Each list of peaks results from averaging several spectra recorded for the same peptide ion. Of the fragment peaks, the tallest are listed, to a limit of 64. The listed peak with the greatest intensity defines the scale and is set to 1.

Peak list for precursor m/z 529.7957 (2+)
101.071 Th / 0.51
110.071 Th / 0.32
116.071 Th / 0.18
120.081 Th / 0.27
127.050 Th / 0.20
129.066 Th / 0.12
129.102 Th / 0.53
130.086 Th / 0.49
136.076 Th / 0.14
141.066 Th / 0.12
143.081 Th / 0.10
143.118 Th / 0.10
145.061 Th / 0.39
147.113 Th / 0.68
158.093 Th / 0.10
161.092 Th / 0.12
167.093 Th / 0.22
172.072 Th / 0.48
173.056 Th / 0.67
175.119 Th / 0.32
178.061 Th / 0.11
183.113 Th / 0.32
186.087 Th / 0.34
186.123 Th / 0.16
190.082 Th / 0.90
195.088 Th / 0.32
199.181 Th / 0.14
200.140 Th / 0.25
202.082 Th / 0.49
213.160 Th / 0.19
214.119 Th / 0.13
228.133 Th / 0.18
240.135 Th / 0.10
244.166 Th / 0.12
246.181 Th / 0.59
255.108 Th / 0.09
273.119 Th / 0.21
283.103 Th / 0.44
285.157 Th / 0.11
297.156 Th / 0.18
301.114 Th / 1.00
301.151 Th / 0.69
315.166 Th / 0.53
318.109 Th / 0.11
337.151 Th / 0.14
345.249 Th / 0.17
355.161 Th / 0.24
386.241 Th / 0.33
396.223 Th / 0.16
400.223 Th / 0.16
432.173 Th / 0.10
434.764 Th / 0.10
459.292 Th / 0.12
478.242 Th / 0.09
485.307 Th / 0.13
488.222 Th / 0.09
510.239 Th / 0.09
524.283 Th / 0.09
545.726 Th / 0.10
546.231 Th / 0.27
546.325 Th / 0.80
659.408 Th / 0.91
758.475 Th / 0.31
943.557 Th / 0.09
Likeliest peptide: N[+0.9840]GQVLSNVVK [firm]
Molecular formula: C45H79N13O16; Matched intensity: 53%; From protein: D-xylose-binding periplasmic protein (xylF, P37387); Organism: Escherichia coli; Order not fixed by the main ion series: none
Marked peaks: immonium Q = 101.071 | y1-H2O = 129.102 | y1-NH3 = 130.086 | a2 = 145.061 | y1 = 147.113 | b2 = 173.056 | y2 = 246.181 | a3 = 273.119 | b3-H2O = 283.103 | internal-GQV = 285.157 | internal-LSN-H2O = 297.156 | b3 = 301.114 | internal-SNV = 301.151 | internal-LSN = 315.166 | y3 = 345.249 | internal-SNVV = 400.223 | y8-H2O²⁺ = 434.764 | y4 = 459.292 | y5 = 546.325 | y6 = 659.408 | y7 = 758.475 | y9 = 943.557

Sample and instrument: The sample was sourced from Escherichia coli. The experiment used HCD for fragmentation.